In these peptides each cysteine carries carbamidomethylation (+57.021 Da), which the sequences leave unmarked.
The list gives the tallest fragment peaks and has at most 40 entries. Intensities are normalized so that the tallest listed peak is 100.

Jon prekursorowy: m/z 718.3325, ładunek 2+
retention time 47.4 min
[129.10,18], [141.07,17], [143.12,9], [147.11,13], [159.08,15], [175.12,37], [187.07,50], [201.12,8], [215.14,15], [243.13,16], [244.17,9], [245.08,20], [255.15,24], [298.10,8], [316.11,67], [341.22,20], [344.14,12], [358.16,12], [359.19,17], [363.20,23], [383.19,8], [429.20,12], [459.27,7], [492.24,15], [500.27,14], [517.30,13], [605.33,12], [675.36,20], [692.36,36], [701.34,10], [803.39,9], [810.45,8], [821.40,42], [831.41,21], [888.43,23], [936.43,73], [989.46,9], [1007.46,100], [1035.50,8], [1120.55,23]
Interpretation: ADQ(deam)LADESLESTR (99%)
PTMs: deamidation on Q3; Elemental formula: C57H94N16O27; Error: +2.1 ppm; Matched intensity: 69%; Protein match: Synaptosomal-associated protein 25 (SNAP25, P60880); Observed mass: 1434.650 Da; Order taken from the database: A1-D2, S11-T12
What each peak is: 1007.46 is y9, 936.43 is y8, 316.11 is b3, 187.07 is b2, 821.40 is y7, 175.12 is y1, 692.36 is y6, 363.20 is y3, 1120.55 is y10, 245.08 is internal-DQ(deam), 243.13 is internal-Q(deam)L, 215.14 is internal-Q(deam)L-CO, 492.24 is y4, 159.08 is a2, 605.33 is y5, 429.20 is b4, 358.16 is internal-DQ(deam)L, 803.39 is y7-H2O, 989.46 is y9-H2O, 201.12 is internal-SL, 298.10 is b3-H2O

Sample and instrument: Sample from Homo sapiens. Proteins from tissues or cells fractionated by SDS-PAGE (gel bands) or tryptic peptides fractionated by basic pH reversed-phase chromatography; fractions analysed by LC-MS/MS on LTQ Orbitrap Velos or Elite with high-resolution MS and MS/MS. The sample: clinical group: histologically normal; time: fetal; material: brain; extract: basic reversed-phase peptide fractionation; method: basic reversed-phase fractionation, LTQ Orbitrap Elite; fraction: 16. The digestion used trypsin. The fragmentation method was HCD.